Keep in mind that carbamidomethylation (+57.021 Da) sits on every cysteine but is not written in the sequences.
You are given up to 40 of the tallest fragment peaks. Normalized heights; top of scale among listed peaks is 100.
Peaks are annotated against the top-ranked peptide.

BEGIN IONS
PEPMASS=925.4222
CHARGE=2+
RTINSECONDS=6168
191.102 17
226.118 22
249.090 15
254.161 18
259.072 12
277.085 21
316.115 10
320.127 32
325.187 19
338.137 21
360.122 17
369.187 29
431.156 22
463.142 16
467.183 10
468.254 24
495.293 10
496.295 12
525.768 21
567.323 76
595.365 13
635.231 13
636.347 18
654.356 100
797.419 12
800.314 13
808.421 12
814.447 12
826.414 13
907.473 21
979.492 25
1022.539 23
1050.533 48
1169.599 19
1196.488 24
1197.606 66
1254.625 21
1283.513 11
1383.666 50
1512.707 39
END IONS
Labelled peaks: 191.102 (y(2)), 338.137 (y(3)), 467.183 (y(4)), 800.314 (y(7)), 1196.488 (y(12)), 1283.513 (y(13)), 254.161 (b(2)), 369.187 (b(3)), 468.254 (b(4)), 567.323 (b(5)), 654.356 (b(6)), 808.421 (b(8)), 979.492 (b(10)), 1050.533 (b(11)), 525.768 (b(11)++), 1197.606 (b(12)), 1254.625 (b(13)), 1383.666 (b(14)), 1512.707 (b(15)), 320.127 (y(3)-H2O), 635.231 (y(6)-H2O), 636.347 (b(6)-H2O), 1022.539 (a(11)), 1169.599 (a(12)), 249.090 (int. M[+15.9949]T), 259.072 (int. EM[+15.9949]-H2O), 277.085 (int. EM[+15.9949]), 316.115 (int. GEE)
Shortlist: {"RPDVVSPGGNAFGEEM[+15.9949]TA": "99%"}
Modified residues: oxidation on M16
Molecular formula: C77H120N22O29S
Error: -0.7 ppm
Bonds covered: 13 of 17
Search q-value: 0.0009
Observed mass: 1848.830 Da

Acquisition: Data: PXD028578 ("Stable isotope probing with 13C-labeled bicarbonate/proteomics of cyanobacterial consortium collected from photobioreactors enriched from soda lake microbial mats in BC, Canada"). The sample: organism: cyanobacterial consortium (Candidatus Phormidium alkaliphilum with heterotrophic bacteria); material: cell pellet; treatment: 13C-bicarbonate (2% 13C); setting: stirred photobioreactor, 16:8 h light:dark. The peptides result from digestion with trypsin. MS2 spectra: HCD, acquired on Q Exactive.